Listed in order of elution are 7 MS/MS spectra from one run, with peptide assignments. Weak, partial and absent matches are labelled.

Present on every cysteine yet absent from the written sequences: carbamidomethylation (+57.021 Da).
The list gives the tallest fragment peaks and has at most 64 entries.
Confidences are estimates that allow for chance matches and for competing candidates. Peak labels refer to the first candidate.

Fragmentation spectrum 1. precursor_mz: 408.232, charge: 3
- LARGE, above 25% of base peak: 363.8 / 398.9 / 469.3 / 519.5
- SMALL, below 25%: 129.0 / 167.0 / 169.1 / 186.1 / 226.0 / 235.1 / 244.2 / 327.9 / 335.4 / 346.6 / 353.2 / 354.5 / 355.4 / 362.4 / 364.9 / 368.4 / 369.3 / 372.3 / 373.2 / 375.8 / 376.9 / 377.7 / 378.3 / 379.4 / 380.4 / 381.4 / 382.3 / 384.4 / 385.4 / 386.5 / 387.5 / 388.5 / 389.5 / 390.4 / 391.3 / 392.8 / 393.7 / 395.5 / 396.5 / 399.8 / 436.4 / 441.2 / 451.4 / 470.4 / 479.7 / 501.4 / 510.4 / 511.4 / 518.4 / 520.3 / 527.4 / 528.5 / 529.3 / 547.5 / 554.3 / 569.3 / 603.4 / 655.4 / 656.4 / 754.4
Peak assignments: -
Leading candidate: unassigned

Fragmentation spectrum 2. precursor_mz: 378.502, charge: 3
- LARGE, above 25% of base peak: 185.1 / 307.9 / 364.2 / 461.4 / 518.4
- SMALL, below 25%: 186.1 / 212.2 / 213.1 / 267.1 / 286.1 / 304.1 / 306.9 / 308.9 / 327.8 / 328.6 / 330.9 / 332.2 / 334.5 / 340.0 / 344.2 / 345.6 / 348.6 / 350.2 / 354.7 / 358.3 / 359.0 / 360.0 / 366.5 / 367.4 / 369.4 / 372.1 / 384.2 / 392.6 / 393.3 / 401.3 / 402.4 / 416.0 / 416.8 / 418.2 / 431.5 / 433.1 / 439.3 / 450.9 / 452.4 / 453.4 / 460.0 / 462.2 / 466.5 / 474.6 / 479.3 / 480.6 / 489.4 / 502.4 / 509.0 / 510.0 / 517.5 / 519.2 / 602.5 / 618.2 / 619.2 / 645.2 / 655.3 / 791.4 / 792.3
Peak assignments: {"a(2)": 185.1, "b(2)": 213.1, "y(2)-H2O": 286.1, "y(2)": 304.1, "y(7)^3": 307.9, "y(8)^3": 345.6, "b(3)": 350.2, "b(6)^2": 359.0, "y(6)^2": 392.6, "b(7)^2": 416.0, "y(3)": 418.2, "y(7)^2": 461.4, "y(4)": 489.4, "y(8)^2": 517.5, "y(5)": 602.5, "b(5)": 645.2}
Leading candidate: VIHELANER, carrying an iron(III) ion in place of three protons (+52.911 Da) at an undetermined site (confidence 90%)

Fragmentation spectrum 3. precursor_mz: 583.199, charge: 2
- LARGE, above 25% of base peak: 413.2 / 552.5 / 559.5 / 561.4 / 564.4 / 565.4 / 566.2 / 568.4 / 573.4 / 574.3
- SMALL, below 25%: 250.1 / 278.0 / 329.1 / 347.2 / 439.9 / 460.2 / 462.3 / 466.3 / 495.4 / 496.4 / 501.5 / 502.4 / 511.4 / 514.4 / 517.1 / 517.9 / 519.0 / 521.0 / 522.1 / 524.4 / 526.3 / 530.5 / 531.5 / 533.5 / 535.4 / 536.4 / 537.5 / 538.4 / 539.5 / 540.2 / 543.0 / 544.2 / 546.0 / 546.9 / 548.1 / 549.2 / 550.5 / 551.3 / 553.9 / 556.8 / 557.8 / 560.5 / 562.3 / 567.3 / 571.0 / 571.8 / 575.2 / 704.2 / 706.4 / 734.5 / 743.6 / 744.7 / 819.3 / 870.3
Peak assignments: {"a(2)": 250.1, "b(2)": 278.0, "y(3)": 347.2, "b(3)": 460.2, "y(4)": 462.3, "y(8)^2": 526.3, "precursor-H2O^2": 574.3, "b(5)": 704.2, "y(6)": 706.4, "b(6)": 819.3, "y(7)-H2O": 870.3}
Leading candidate: NYEDEDSLK with an iron(III) ion in place of three protons (+52.911 Da) (unlocalised) (confidence 90%)

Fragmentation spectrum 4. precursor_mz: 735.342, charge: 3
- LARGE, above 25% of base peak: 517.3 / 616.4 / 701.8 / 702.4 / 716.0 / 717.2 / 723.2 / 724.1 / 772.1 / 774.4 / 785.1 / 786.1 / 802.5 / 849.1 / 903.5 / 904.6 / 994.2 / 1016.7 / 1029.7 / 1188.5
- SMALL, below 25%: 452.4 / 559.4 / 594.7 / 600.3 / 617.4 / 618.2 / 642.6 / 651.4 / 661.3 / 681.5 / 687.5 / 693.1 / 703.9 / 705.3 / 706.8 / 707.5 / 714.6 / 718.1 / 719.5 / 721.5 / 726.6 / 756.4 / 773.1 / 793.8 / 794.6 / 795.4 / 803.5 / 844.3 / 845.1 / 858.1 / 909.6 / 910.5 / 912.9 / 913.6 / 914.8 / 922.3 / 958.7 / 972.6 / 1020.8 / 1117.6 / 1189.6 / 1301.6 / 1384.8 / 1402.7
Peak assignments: {"y(8)^2": 452.4, "y(5)": 517.3, "b(15)^2": 559.4, "b(16)^2": 594.7, "b(8)-H2O": 600.3, "y(6)": 616.4, "y(6) M+1": 617.4, "b(17)^2": 651.4, "y(14)^2": 687.5, "b(18)-H2O^2": 693.1, "b(18)^2": 701.8, "y(15)^2": 716.0, "b(10)-H2O or y(16)-H2O^2": 756.4, "b(10)": 774.4, "b(19)-H2O^2": 786.1, "y(17)^2": 793.8, "y(7)": 802.5, "y(7) M+1": 803.5, "y(19)-H2O^2": 849.1, "y(19)^2": 858.1, "y(8)": 903.5, "y(8) M+1": 904.6, "y(21)^2": 922.3, "b(22)^2": 958.7, "b(23)^2": 994.2, "y(9)": 1016.7, "b(24)^2": 1029.7, "b(15)": 1117.6, "b(16)": 1188.5, "b(16) M+1": 1189.6, "b(17)": 1301.6, "b(18)": 1402.7}
Leading candidate: SGGCGAGAGVGGGN[Deamidated]GALTWVNNAAK (confidence 85%) or another sequence or form (confidence 15%)
Calculated monoisotopic mass: 2203.0076 Da; Intensity explained: 63%; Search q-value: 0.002

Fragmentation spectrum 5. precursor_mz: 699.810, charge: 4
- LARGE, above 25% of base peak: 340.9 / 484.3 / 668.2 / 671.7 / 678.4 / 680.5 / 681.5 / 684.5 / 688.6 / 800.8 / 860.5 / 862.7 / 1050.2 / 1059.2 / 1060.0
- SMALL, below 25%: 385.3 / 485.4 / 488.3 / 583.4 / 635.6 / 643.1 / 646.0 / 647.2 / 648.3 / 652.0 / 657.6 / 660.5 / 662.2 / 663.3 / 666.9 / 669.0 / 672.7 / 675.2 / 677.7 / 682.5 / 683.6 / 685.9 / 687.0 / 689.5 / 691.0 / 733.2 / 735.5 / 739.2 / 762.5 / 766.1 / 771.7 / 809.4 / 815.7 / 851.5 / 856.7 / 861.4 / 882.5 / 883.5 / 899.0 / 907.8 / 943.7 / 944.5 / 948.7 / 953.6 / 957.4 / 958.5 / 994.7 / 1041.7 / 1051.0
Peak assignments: {"y(6)^2": 340.9, "y(3)": 385.3, "y(4)": 484.3, "y(5)": 583.4, "y(11)^2": 660.5, "y(6)": 680.5, "y(6) M+1": 681.5, "y(19)^3": 733.2, "b(13)^2": 739.2, "y(21)^3": 800.8, "y(7)": 809.4, "b(15)-H2O^2": 851.5, "b(15)^2": 860.5, "y(22)^3": 862.7, "b(16)^2": 943.7, "b(17)^2": 994.7, "y(18)^2": 1041.7, "b(18)^2": 1059.2}
Leading candidate: NPWSDDESKSESDLEETEPVVIPR, carrying a calcium ion in place of two protons (+37.947 Da) at an undetermined site (confidence 90%)

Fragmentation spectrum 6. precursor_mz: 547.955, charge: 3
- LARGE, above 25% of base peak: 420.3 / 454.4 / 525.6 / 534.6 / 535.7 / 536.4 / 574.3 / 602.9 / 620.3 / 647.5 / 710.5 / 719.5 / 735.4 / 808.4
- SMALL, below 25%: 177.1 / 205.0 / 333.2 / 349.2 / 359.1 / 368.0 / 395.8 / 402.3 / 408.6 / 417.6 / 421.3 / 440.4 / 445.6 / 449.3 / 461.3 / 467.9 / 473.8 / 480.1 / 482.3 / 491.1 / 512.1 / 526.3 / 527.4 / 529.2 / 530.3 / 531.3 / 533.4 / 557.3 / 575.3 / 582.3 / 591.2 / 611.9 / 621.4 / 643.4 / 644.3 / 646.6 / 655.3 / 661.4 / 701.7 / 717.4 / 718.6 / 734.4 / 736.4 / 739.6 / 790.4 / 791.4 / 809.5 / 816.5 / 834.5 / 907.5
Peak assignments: {"a(2)": 177.1, "b(2)": 205.0, "b(3)": 333.2, "y(3)": 349.2, "b(7)-H2O^2": 395.8, "y(4)-H2O": 402.3, "y(4)": 420.3, "y(4) M+1": 421.3, "b(8)^2": 454.4, "b(4)": 461.3, "b(9)^2": 512.1, "y(5)": 533.4, "y(10)^2": 534.6, "b(5)-NH3": 557.3, "b(5)": 574.3, "b(5) M+1": 575.3, "b(11)-H2O^2": 602.9, "b(11)^2": 611.9, "y(6)": 620.3, "y(6) M+1": 621.4, "b(12)^2": 647.5, "y(12)^2": 655.3, "b(6)": 661.4, "y(13)-H2O^2": 710.5, "y(7)-H2O": 717.4, "y(7)-H2O M+1": 718.6, "y(13)^2": 719.5, "y(7)": 735.4, "y(7) M+1": 736.4, "b(7)-H2O": 790.4, "b(7)-H2O M+1": 791.4, "b(7)": 808.4, "b(7) M+1": 809.5, "y(8)-H2O": 816.5, "y(8)": 834.5, "b(8)": 907.5}
Leading candidate: GFQQISFVN[Deamidated]SIATTK (confidence 99%)
Calculated monoisotopic mass: 1640.8410 Da; Intensity explained: 69%; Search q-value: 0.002

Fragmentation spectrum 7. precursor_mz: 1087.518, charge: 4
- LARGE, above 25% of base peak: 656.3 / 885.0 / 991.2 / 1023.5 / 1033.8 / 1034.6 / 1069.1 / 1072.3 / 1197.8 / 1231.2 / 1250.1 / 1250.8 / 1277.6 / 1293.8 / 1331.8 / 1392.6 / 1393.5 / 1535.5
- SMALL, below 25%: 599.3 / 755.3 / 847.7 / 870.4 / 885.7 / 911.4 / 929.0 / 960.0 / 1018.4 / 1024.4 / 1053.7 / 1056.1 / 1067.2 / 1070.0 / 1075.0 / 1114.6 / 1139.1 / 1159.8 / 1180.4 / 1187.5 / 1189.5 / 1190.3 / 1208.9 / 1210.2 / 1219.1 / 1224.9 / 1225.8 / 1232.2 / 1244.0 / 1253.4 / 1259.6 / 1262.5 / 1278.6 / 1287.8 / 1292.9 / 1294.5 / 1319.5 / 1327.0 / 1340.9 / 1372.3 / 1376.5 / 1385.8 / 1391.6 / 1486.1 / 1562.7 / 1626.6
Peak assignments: -
Leading candidate: not identified

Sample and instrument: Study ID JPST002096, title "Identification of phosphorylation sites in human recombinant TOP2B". Derived from Homo sapiens. The sample: strain: HEK293 (protein source); material: recombinant deubiquitinated TOP2B protein, gel band; method: nano C18 LC-MS/MS, LTQ-Orbitrap Velos Pro, CID top-10. Protease for the digest: trypsin. Method used for fragmentation: CID. Fragment tolerance: 0.5 m/z.